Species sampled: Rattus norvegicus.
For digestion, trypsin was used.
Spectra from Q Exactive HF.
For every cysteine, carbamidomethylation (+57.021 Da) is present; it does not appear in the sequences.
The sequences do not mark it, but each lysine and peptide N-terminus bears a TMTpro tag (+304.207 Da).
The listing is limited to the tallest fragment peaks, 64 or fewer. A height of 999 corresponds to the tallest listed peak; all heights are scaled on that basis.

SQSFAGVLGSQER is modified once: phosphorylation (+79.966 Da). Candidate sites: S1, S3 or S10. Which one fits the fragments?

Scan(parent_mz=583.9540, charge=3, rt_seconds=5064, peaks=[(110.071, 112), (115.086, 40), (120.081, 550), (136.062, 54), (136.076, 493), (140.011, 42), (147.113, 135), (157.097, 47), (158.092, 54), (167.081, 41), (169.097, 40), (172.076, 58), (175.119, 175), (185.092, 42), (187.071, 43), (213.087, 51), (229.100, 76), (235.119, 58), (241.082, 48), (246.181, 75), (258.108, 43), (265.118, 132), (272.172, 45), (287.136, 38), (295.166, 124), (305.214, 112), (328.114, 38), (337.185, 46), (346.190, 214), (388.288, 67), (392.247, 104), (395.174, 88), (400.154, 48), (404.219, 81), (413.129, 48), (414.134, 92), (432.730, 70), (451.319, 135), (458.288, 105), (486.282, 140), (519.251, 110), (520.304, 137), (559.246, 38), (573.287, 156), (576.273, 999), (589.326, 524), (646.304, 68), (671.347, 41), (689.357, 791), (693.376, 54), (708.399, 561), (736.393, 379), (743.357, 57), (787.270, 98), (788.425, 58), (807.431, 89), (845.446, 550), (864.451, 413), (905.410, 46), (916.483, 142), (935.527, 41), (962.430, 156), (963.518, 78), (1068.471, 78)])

The modified site is S3, giving SQS[Phospho]FAGVLGSQER. The fragment evidence, b1 at 392.247 and b2 at 520.304, agrees with S3 but not with S1. y5 at 576.273, y6 at 689.357 and y8 at 845.446 can be matched with the modification on S3, but not with it on S10.

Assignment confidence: firm
Fragment matches: 175.119 is y1; 519.251 is y4; 576.273 is y5; 689.357 is y6; 788.425 is y7; 845.446 is y8; 916.483 is y9; 392.247 is b1; 520.304 is b2; 905.410 is b5; 962.430 is b6; 158.092 is y1-NH3; 287.136 is y2-NH3; 559.246 is y5-NH3; 671.347 is y6-H2O; 589.326 is b3-H3PO4; 736.393 is b4-H3PO4; 807.431 is b5-H3PO4; 864.451 is b6-H3PO4; 963.518 is b7-H3PO4; 157.097 is int. GV; 258.108 is int. QE; 120.081 is immonium F; 305.214 is cleaved tag